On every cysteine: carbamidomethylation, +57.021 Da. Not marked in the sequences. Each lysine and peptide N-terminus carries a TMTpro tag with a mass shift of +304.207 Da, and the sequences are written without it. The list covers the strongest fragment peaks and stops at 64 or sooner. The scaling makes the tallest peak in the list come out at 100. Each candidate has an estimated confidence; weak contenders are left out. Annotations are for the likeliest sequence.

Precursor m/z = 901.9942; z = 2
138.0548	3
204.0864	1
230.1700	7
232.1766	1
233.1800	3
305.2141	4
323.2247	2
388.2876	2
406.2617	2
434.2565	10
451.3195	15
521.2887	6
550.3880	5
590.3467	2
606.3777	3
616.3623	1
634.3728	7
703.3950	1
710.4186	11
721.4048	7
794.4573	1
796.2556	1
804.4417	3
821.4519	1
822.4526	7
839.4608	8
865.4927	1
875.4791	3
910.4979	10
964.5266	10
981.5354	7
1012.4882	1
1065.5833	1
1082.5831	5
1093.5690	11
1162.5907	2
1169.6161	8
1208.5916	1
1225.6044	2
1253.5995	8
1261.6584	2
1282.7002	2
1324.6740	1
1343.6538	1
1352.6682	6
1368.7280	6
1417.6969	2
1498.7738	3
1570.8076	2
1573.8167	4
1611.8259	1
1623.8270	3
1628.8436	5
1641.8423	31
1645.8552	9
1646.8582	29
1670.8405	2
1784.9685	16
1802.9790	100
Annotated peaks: 451.3195 [y1], 550.3880 [y2], 710.4186 [y3], 839.4608 [y4], 910.4979 [y5], 981.5354 [y6], 1082.5831 [y7], 1169.6161 [y8], 1282.7002 [y9], 434.2565 [b1], 521.2887 [b2], 634.3728 [b3], 721.4048 [b4], 822.4526 [b5], 964.5266 [b7], 1093.5690 [b8], 1253.5995 [b9], 1352.6682 [b10], 821.4519 [y4-H2O], 616.3623 [b3-H2O], 703.3950 [b4-H2O], 804.4417 [b5-H2O], 875.4791 [b6-H2O], 406.2617 [a1], 606.3777 [a3], 794.4573 [a5], 1225.6044 [a9], 1324.6740 [a10], 1802.9790 [p], 305.2141 [whole tag]
Rank 1: ESLSTAAECVK - high, 99%
Precursor error: -0.1 ppm | Bond coverage: 10 of 10 | From protein: Exocyst complex component 8 (Exoc8, O54924) | Location: 504-514 | Species: Rattus norvegicus | Measured neutral mass: 1801.974 Da | Stretches of unproven order: none

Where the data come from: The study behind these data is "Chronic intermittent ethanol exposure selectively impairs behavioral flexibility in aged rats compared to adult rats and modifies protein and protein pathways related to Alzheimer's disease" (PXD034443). Sample from Rattus norvegicus. Experimental condition: material: hippocampus; time: young adult (8 weeks old at start); tmt mix: ethanol gavage and water gavage rats; fraction: 21. Proteins were subjected to digestion with trypsin. Data were collected on Q Exactive HF.